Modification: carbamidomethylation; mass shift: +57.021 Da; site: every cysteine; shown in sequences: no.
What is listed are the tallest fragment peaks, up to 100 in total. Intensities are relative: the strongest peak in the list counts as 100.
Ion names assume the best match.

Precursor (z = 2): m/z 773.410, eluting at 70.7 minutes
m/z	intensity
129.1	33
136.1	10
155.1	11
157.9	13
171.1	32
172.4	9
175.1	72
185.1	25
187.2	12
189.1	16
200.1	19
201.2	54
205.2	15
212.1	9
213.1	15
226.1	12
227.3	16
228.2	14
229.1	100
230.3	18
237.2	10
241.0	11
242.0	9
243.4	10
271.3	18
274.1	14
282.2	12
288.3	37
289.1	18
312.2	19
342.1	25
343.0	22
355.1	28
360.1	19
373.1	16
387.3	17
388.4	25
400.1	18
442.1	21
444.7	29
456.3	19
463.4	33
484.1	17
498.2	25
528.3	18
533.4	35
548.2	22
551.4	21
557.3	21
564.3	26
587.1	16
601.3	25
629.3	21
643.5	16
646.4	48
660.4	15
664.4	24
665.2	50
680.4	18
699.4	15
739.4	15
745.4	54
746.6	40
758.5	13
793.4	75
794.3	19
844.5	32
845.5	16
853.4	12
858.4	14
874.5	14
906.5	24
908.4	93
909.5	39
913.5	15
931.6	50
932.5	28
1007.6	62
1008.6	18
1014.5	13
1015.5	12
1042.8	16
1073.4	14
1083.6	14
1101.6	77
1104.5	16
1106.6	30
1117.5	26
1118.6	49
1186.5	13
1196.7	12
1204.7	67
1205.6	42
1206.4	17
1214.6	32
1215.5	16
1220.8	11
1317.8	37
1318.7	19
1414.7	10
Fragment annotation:
| m/z | ion |
|---|---|
| 175.1 | y1 +R |
| 533.4 | y5 |
| 646.4 | y6 +L |
| 745.4 | y7 +V |
| 844.5 | y8 +V |
| 931.6 | y9 +S |
| 1117.5 | y11 +GE |
| 1204.7 | y12 +S |
| 1317.8 | y13 +I |
| 229.1 | b2 +VE |
| 342.1 | b3 +I |
| 629.3 | y6-NH3 |
| 201.2 | a2 |
| 845.5 | y8+i |
| 932.5 | y9+i |
| 1205.6 | y12+i |
| 1318.7 | y13+i |
Best match: VEISGESVVLAATDR
How sure: 99%
Alternative assignments: nothing close
Modified residues: none
Elemental formula: C65H112N18O25
Calculated monoisotopic mass: 1544.8046 Da
Explained intensity: 29%
Backbone bonds with an ion: 9 of 14
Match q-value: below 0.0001
Residues the ladder does not order: V1-E2, G5-E6, A11-D14

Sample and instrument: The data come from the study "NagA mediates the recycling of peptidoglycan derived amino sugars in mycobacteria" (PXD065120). The biological material was derived from Mycolicibacterium smegmatis. Sample conditions: material: whole cells; medium: Middlebrook 7H9; time: mid-exponential phase (OD600 0.8); genotype: wild type. Digestion protease: trypsin. The mass spectrometer was Orbitrap Fusion. Fragment tolerance: 0.5 m/z.